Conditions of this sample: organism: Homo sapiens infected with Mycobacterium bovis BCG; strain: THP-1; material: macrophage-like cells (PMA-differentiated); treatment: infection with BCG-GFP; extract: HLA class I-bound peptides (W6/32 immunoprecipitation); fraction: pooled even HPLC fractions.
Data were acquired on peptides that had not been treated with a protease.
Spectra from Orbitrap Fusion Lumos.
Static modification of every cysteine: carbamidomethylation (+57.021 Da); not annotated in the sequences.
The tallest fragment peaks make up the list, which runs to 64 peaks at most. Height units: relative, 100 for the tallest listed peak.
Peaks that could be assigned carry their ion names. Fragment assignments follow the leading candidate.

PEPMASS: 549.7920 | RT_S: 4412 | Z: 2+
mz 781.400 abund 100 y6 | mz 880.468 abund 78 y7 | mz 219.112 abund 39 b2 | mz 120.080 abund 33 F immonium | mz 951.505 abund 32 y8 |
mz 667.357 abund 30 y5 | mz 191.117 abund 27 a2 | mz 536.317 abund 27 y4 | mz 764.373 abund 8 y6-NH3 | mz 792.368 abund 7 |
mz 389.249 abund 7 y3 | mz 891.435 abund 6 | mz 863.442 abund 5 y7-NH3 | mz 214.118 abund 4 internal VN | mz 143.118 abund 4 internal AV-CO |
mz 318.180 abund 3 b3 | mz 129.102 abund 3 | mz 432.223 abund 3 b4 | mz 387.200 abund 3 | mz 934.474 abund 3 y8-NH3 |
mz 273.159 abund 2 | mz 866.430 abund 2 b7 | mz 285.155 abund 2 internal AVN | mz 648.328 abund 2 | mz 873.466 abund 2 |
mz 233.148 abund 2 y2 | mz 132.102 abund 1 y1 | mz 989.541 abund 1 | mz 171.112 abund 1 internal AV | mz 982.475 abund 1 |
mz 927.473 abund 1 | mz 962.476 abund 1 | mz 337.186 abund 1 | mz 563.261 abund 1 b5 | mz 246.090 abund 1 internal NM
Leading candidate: FAVNMFRTL
How sure: almost certain, 99%
Other candidates: -
Formula: C51H79N13O12S
Calculated monoisotopic mass: 1097.5692 Da
Bond coverage: 8 of 8
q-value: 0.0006
Observed mass: 1097.569 Da
Order not fixed by the main ion series: none